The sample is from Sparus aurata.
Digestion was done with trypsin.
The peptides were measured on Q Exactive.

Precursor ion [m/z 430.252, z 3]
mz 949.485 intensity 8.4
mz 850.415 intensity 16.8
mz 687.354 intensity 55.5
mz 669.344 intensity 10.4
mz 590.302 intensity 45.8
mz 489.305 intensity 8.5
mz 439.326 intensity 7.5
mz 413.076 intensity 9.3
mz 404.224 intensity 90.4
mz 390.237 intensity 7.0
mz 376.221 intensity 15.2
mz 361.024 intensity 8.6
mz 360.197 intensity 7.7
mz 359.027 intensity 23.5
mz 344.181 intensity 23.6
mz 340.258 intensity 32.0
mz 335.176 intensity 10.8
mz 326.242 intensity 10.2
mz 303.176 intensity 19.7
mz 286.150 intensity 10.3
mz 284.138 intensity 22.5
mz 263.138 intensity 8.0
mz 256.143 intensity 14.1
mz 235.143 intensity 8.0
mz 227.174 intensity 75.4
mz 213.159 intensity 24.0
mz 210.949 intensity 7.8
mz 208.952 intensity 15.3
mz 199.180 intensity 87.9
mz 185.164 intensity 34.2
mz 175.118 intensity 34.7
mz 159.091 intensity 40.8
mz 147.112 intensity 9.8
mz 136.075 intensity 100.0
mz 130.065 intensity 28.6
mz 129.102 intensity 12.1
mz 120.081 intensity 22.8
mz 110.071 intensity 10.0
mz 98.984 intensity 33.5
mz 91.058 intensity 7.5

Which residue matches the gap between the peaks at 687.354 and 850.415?
The two peaks differ by 163.061; this matches tyrosine (Y), residue mass 163.063.

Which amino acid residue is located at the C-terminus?
R, arginine.

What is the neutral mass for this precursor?
1287.734 Da, the result of (m/z minus 1.00728) times 3.

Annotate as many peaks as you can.
y(1) +R 175.118
y(2) +Q 303.176
y(3) +T 404.224
y(4) +W 590.302
y(5) +P 687.354
y(5)^2 344.181
y(6) +Y 850.415
y(7) +V 949.485
b(2) +LL 227.174
b(3) +I 340.258
b(4) +V 439.326
y(2)-17 286.150
y(5)-18 669.344
y(5)-18^2 335.176
a(2) 199.180
int IV-28 185.164
int IV 213.159
int VY-28 235.143
int PW-28 256.143
int VY 263.138
int PW 284.138
int LIV 326.242
int IVY 376.221
int LIVY 489.305
imm Y 136.075
imm W 159.091

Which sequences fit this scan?
LLIVYPWTQR
Conf.: 0.99

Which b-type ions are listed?
b2, b3 and b4.

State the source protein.
Ba1 globin, like (HBE1, A0A671UR14), residues 56 to 65; number of other genes with the same peptide: 1.

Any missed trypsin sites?
No missed cleavages.

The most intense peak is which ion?
The identity of the m/z 136.075 peak is imm Y: the immonium ion of tyrosine.